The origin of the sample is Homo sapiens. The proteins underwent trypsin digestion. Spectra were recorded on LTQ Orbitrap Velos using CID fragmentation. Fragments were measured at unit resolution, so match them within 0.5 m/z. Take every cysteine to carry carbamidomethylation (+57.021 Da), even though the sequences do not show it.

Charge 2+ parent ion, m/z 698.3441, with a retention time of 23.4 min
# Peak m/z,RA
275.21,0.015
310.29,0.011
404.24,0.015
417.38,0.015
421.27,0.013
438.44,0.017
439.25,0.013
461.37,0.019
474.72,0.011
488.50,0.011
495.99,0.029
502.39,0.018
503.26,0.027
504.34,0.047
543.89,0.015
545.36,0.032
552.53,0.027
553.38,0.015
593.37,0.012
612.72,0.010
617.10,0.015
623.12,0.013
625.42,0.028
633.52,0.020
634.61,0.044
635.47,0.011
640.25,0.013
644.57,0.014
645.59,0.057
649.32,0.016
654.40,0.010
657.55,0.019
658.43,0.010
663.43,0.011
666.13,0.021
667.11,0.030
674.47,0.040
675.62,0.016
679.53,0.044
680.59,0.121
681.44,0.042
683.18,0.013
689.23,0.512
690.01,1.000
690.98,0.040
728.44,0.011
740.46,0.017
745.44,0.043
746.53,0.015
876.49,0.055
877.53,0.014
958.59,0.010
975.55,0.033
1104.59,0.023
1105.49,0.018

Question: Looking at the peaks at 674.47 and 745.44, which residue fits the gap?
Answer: The peaks are 70.97 apart, matching alanine (A) with residue mass 71.04.

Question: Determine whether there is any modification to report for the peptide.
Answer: No, nothing to report.

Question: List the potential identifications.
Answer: QYEVMAEQNRK (high)

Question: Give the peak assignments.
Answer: 503.26 b4-NH3; 545.36 y4; 634.61 y10++; 674.47 y5; 675.62 y5 iso1; 689.23 precursor-H2O++; 745.44 y6; 746.53 y6 iso1; 876.49 y7; 877.53 y7 iso1; 975.55 y8; 1104.59 y9; 1105.49 y9 iso1

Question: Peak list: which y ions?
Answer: y4, y5, y6, y7, y8, y9 and y10.

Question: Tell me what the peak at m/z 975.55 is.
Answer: Ion: y8. m/z: 975.55. Corresponds to the last 8 residues (VMAEQNRK), charge 1+.